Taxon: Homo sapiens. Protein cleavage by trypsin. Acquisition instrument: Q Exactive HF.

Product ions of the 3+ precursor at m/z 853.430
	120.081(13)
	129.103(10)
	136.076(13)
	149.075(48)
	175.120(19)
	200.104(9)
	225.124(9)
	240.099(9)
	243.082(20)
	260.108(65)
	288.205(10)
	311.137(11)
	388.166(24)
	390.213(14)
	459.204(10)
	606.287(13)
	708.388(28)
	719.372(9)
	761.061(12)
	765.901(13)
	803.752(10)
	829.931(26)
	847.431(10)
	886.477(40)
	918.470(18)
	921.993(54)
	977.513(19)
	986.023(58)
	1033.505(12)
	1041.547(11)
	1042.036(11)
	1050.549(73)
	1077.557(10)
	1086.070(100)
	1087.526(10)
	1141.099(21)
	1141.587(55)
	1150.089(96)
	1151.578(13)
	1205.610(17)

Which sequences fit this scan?
MQQAEQALQDILRDAQISEGASR
Confidence: 99%

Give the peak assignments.
y1 at 175.120, internal QA at 200.104, b2-NH3 at 243.082, b2 at 260.108, b3 at 388.166, y4 at 390.213, b4 at 459.204, y6 at 606.287, y13^2 at 708.388, y7 at 719.372, y14^2 at 765.901, y15^2 at 829.931, y8 at 847.431, y16^2 at 886.477, y9 at 918.470, y17^2 at 921.993, y18-NH3^2 at 977.513, y18^2 at 986.023, y10 at 1033.505, y19-H2O^2 at 1041.547, y19-NH3^2 at 1042.036, y19^2 at 1050.549, y20-NH3^2 at 1077.557, y20^2 at 1086.070, y21-NH3^2 at 1141.587, y21^2 at 1150.089, y22-NH3^2 at 1205.610

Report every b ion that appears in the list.
b2, b3 and b4.

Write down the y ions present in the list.
y1, y4, y6, y7, y8, y9, y10, y13, y14, y15, y16, y17, y18, y19, y20 and y21.

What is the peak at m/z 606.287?
m/z: 606.287 | Ion: y6 | Description: the last 6 residues (SEGASR), charge 1+